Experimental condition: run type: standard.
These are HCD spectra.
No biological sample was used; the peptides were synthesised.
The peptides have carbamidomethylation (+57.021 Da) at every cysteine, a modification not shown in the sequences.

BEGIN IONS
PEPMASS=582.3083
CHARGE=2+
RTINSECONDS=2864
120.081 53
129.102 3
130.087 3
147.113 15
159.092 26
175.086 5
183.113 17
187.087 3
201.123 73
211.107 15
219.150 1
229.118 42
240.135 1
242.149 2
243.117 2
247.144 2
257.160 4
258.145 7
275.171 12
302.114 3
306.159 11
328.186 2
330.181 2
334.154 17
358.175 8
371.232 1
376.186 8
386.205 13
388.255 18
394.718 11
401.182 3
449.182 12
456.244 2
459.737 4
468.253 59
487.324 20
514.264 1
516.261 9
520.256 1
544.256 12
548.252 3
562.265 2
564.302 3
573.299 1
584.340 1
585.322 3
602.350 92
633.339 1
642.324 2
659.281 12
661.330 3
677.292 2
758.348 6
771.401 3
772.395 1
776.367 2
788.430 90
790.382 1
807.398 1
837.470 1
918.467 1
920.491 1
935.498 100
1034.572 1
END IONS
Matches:
1. EVFWDVLQK: very high
Formula: C56H82N12O15; Explained intensity: 93%; Neutral mass: 1162.602 Da; Stretches of unproven order: none
Fragment annotation:
imm. F: 120.081
y1-H2O: 129.102
y1-NH3: 130.087
y1: 147.113
imm. W: 159.092
a2: 201.123
b2-H2O: 211.107
int VF-CO: 219.150
b2: 229.118
int LQ: 242.149
int VF: 247.144
y2-H2O: 257.160
y2-NH3: 258.145
y2: 275.171
int WD: 302.114
int FW-CO: 306.159
int DVL: 328.186
int FW: 334.154
b3-H2O: 358.175
y3-NH3: 371.232
b3: 376.186
y6-NH3²⁺: 386.205
y3: 388.255
y6²⁺: 394.718
int WDV: 401.182
int FWD: 449.182
int DVLQ: 456.244
y7-NH3²⁺: 459.737
y7²⁺: 468.253
y4: 487.324
int WDVL: 514.264
b4-H2O: 544.256
int VFWD: 548.252
b4: 562.265
prec-H2O²⁺: 573.299
y5-H2O: 584.340
y5-NH3: 585.322
y5: 602.350
b5-H2O: 659.281
b5: 677.292
b6-H2O: 758.348
y6-NH3: 771.401
b6: 776.367
y6: 788.430
y7-NH3: 918.467
y7: 935.498
y8: 1034.572